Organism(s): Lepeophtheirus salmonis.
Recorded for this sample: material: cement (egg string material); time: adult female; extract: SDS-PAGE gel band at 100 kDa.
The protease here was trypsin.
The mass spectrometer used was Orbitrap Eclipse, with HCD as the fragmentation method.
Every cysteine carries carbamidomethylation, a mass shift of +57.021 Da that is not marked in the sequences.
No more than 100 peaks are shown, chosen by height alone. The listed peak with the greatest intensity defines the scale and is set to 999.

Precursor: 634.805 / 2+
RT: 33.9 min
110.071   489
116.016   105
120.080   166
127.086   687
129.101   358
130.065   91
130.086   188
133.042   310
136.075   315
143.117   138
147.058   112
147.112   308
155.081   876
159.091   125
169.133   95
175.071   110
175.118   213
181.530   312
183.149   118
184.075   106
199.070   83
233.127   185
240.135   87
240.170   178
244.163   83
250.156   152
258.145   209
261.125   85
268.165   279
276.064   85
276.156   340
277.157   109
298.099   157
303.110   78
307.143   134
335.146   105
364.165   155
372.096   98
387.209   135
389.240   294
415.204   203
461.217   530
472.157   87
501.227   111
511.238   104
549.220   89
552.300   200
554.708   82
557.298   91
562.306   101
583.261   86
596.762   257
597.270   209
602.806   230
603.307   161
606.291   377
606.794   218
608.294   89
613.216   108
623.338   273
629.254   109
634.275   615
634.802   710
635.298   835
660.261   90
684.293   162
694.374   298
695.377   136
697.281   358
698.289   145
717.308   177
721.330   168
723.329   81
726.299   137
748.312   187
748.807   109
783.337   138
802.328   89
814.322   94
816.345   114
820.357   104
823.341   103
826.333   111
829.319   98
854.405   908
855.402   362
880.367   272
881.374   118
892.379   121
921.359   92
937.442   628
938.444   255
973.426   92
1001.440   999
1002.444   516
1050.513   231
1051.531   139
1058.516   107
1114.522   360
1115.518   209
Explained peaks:
- 127.086: a2
- 129.101: y1-H2O
- 130.086: y1-NH3
- 133.042: imm C(cam)
- 136.075: imm Y
- 147.112: y1
- 155.081: b2
- 240.170: a3
- 250.156: b3-H2O
- 258.145: y2-H2O
- 261.125: int. IM[Oxidation]
- 268.165: b3
- 276.156: y2
- 277.157: y2 isotope
- 303.110: int. CAA
- 389.240: y3
- 415.204: b4
- 501.227: y8++
- 552.300: y4
- 602.806: precursor-CH4SO++
- 603.307: precursor-CH4SO++ isotope
- 606.291: y10++
- 606.794: y10++ isotope
- 623.338: y5
- 634.802: precursor++
- 694.374: y6
- 695.377: y6 isotope
- 717.308: b7
- 854.405: y7
- 855.402: y7 isotope
- 880.367: b8
- 881.374: b8 isotope
- 937.442: y8-CH4SO
- 938.444: y8-CH4SO isotope
- 1001.440: y8
- 1002.444: y8 isotope
- 1114.522: y9
- 1115.518: y9 isotope
Proposed peptides:
* GPIM[Oxidation]CAAYIEK	99%
PTMs: oxidation on M4
Chemical formula: C55H89N13O17S2
Matched intensity: 56%
Backbone bonds with an ion: 10 of 10
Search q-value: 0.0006
Residues whose order the peaks leave open: none